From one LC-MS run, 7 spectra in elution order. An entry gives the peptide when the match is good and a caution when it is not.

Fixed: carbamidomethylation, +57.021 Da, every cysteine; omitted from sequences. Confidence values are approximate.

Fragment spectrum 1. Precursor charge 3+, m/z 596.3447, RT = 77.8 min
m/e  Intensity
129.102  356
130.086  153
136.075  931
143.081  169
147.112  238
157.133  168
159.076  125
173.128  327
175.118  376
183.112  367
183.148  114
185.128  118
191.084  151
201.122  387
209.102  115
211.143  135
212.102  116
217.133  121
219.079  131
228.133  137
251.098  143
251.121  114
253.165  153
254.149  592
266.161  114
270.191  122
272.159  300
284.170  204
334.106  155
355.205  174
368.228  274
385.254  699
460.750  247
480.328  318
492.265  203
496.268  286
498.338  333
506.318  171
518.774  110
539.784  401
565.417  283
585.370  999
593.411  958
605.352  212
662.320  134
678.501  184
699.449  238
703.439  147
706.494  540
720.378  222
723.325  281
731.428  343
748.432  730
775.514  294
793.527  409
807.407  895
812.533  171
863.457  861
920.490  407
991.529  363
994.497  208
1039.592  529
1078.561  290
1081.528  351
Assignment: LRPIIISMN[Deamidated]YSLPLR [99%]
Assignments:
136.08: imm(Y)
173.13: int. IS-CO
175.12: y1
183.11: int. IS-H2O
183.15: int. PI-CO
191.08: int. SM-CO
201.12: int. IS
211.14: int. PI
219.08: int. SM
253.17: b2-NH3
270.19: b2
334.11: int. SMN[Deamidated]
368.23: y3-NH3
385.25: y3
480.33: b4
498.34: y4
565.42: a5
585.37: y5
593.41: b5
678.50: a6
706.49: b6
748.43: y6
775.51: b7-H2O
793.53: b7
863.46: y7
994.50: y8
1039.59: b9
1081.53: y9

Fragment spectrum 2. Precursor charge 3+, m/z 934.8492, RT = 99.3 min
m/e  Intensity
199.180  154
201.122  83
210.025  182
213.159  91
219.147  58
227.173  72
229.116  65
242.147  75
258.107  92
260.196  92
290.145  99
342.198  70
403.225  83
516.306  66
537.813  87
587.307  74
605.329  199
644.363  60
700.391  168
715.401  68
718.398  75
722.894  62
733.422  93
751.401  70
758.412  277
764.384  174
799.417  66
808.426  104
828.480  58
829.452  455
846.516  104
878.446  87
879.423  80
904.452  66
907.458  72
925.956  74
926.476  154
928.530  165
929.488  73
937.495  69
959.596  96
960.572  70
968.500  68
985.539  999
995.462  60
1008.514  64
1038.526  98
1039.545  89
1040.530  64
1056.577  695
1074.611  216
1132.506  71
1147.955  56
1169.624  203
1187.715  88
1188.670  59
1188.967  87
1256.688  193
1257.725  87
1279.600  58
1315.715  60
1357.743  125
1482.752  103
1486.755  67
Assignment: VFTKGTVLLDLQETSLAGVANQLLDR isolated at M+1 [90%]
Assignments:
199.18: int. LL-CO
201.12: int. TV
213.16: int. VL
219.15: a2
227.17: int. LL
229.12: int. LD
242.15: int. LQ
258.11: int. QE
290.15: y2
342.20: int. LLD
403.23: y3
516.31: y4
537.81: b10++
644.36: y5
715.40: b7-H2O
722.89: b13++
733.42: b7
758.41: y6
799.42: y15-NH3++
808.43: b15-NH3++
829.45: y7
846.52: b8
928.53: y8
959.60: b9
968.50: y9-NH3
985.54: y9
1039.55: y10-NH3
1056.58: y10
1074.61: b10
1187.72: b11
1256.69: y12
1357.74: y13

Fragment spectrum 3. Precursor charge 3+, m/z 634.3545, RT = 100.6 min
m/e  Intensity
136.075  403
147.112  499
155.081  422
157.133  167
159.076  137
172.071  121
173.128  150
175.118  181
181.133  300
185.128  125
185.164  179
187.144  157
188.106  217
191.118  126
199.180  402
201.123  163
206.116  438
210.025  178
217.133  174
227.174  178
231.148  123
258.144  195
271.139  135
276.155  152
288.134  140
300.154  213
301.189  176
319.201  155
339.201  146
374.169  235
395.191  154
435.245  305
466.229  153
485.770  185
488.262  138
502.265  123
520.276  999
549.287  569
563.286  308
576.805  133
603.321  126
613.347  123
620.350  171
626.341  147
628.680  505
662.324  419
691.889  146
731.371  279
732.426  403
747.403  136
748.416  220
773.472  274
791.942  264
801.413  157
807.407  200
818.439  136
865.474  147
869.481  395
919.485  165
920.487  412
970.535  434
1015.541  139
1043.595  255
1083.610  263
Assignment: [Carbamyl]-KFSLDALITHVLPFEK [99%]
Assignments:
147.11: y1
258.14: y2-H2O
276.16: y2
300.15: int. LDA
374.17: int. PFE
435.25: y7++
485.77: y8++
502.27: b4-NH3
520.28: y4
576.81: b10-NH3++
626.34: b11-NH3++
628.68: p-NH3+++
691.89: y12++
732.43: y6
748.42: y13++
791.94: y14++
801.41: b7-NH3
818.44: b7
865.47: y15++
869.48: y7
970.54: y8
1015.54: b9-NH3
1083.61: y9

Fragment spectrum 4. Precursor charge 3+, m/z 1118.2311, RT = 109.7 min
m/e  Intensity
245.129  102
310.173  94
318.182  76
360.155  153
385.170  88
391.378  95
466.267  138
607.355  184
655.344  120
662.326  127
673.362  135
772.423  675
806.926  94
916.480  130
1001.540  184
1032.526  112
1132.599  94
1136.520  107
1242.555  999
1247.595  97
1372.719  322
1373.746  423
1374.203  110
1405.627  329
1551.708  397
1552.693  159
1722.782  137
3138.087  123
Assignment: DPFLSLVPYPVTTTVGLFYPYNN[Deamidated]TADGVYK [45%]; DPFLSLVPYPVTTTVGLFYPYN[Deamidated]NTADGVYK [45%]
Assignments for the leading candidate:
245.13: int. PF
310.17: y2
318.18: int. GLF
360.16: b3
466.27: y4
655.34: b6-H2O
673.36: b6
772.42: b7
1032.53: b9
1242.56: y11
1405.63: y12
1552.69: y13
1722.78: y15

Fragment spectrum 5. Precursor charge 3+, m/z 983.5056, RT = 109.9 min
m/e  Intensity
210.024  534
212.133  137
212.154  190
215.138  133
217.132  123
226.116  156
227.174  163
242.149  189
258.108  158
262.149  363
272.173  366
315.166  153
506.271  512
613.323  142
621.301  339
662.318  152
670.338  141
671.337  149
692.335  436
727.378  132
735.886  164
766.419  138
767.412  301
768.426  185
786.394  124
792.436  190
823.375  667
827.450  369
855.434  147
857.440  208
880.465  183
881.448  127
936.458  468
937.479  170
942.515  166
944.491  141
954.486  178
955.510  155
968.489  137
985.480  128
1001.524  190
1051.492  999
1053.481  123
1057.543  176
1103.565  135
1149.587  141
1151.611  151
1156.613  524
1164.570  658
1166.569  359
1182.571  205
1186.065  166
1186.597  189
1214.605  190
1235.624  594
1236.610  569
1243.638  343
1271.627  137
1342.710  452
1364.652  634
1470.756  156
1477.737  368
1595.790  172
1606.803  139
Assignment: LTSAIAKQEDVSVQLEALDIMADMLSR isolated at M+1 [90%]
Assignments:
215.14: b2
242.15: int. QL
258.11: int. QE
262.15: y2
315.17: int. SVQ
506.27: y4
613.32: b12-H2O++
621.30: y5
692.34: y6
727.38: b14-NH3++
735.89: b14++
792.44: b15++
823.38: y7
936.46: y8
937.48: y17-NH3++
942.52: b9
1051.49: y9
1057.54: b10
1156.61: b11
1164.57: y10
1235.62: y11
1243.64: b12
1342.71: b13
1364.65: y12
1470.76: b14
1477.74: y13

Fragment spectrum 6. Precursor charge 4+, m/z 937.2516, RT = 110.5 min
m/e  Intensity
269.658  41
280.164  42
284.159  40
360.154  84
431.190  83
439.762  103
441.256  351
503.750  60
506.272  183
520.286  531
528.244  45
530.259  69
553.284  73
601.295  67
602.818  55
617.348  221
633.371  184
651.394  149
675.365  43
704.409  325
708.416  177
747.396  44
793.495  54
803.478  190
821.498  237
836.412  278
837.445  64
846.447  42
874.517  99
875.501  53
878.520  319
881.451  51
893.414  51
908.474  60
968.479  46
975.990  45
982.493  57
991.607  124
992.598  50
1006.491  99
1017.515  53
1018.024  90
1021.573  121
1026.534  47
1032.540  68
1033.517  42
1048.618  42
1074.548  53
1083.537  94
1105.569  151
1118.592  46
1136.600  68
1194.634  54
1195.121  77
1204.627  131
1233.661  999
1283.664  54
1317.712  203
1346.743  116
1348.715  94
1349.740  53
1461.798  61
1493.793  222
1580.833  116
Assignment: RGGAVPIGIGIGNADITEMQTISFIPDFAVAIPTFR isolated at M+1 [90%]
Assignments:
269.66: b6++
360.15: int. PDF
431.19: int. PDFA
439.76: b10++
441.26: b5
520.29: y4
530.26: int. PDFAV
601.30: int. PDFAVA
617.35: b14++
633.37: y5
651.39: b7
704.41: y6
708.42: b8
803.48: y7
821.50: b9
837.45: b18-H2O++
846.45: b18++
874.52: y8
878.52: b10
975.99: b20++
991.61: b11
1017.52: b21-H2O++
1018.02: b21-NH3++
1021.57: y9
1026.53: b21++
1048.62: b12
1074.55: b22-NH3++
1083.54: y19-NH3++
1118.59: y10-H2O
1136.60: y10
1233.66: y11
1283.66: y23-NH3++
1346.74: y12
1348.72: b15
1461.80: b16
1493.79: y13
1580.83: y14

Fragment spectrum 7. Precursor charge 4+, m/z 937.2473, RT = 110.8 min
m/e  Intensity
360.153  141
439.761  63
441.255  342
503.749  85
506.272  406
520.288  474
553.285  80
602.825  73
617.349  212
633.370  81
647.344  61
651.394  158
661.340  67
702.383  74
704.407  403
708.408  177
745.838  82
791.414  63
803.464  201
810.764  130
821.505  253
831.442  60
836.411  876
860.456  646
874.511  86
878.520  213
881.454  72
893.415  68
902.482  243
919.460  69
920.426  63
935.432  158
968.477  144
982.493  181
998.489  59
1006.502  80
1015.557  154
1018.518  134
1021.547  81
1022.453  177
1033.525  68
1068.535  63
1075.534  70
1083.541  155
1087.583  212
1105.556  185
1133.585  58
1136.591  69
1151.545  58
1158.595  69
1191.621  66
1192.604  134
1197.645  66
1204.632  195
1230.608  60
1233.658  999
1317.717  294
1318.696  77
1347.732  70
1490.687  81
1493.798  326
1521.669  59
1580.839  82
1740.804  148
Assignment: RGGAVPIGIGIGNADITEMQTISFIPDFAVAIPTFR isolated at M+1 [80%]; RGGAVPIGIGIGNADITEMQ[Deamidated]TISFIPDFAVAIPTFR [5%]
Assignments for the leading candidate:
360.15: int. PDF
439.76: b10++
441.26: b5
520.29: y4
617.35: b14++
633.37: y5
651.39: b7
704.41: y6
708.41: b8
803.46: y7
821.51: b9
874.51: y8
878.52: b10
1018.52: y18-H2O++
1083.54: y19-NH3++
1133.59: y20-H2O++
1136.59: y10
1191.62: b24-NH3++
1233.66: y11
1493.80: y13
1580.84: y14

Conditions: Source organism: Homo sapiens. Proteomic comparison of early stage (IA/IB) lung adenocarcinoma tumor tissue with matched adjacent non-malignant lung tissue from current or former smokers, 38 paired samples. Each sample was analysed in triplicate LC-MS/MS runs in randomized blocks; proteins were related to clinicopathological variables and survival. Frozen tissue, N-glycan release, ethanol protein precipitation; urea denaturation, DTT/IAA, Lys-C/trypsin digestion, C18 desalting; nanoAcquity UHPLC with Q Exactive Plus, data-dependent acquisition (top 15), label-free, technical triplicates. Conditions of this sample: material: lung tissue; clinical group: adjacent non-malignant lung tissue; method: nanoLC-MS/MS, Q Exactive Plus, data-dependent, label-free. The peptides result from digestion with trypsin. Precursors were fragmented using HCD.